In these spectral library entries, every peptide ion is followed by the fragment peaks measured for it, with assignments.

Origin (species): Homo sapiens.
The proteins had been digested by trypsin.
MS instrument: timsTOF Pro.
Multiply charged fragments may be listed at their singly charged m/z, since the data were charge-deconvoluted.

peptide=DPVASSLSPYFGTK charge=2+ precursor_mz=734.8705
312.155	22 <b3>
327.167	7
341.177	8
363.143	6
383.191	21 <b4>
452.248	14 <y4>
463.218	8
470.225	9 <b5>
521.240	8
539.251	15 <b6-H2O>
557.255	12 <b6>
596.272	7
615.315	9 <y5>
622.328	8
630.317	21
652.336	9 <b7-H2O>
679.246	7
692.339	7
696.883	8
704.385	6
712.362	26 <y6>
749.388	6
799.403	30 <y7>
841.441	23
911.436	9
913.483	9
981.523	9 <y9-H2O>
992.339	7
993.498	7
999.520	35 <y9>
1045.480	8
1086.550	46 <y10>
1088.545	10
1157.575	23 <y11>
1158.592	39
1257.677	13
1273.387	6
1354.709	25
1467.832	81
1470.764	100
Probability correct: 99%

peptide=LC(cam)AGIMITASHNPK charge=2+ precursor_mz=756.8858
242.150	11 <internal AGI>
257.095	13
289.095	25
339.165	8
341.179	8 <y3-NH3>
346.179	7 <internal MIT>
358.210	7 <y3>
366.164	9
374.185	10 <a4>
379.171	8
402.179	39 <b4>
442.213	7
487.268	25
511.227	15
515.273	10 <b5>
570.301	9
582.302	18 <y5>
586.814	11
624.300	9
641.310	21
653.340	29 <y6>
659.356	11
683.324	8
691.344	16 <y13-H2O++>
754.384	60 <y7>
864.442	7
867.473	100 <y8>
882.441	12
925.460	13
969.514	7
981.478	9 <y9-NH3>
996.498	12
998.515	78 <y9>
1112.579	8
1167.605	21
1168.616	23 <y11>
1169.641	10
1170.619	8
1239.662	21 <y12>
1399.692	20 <y13>
Probability correct: 99%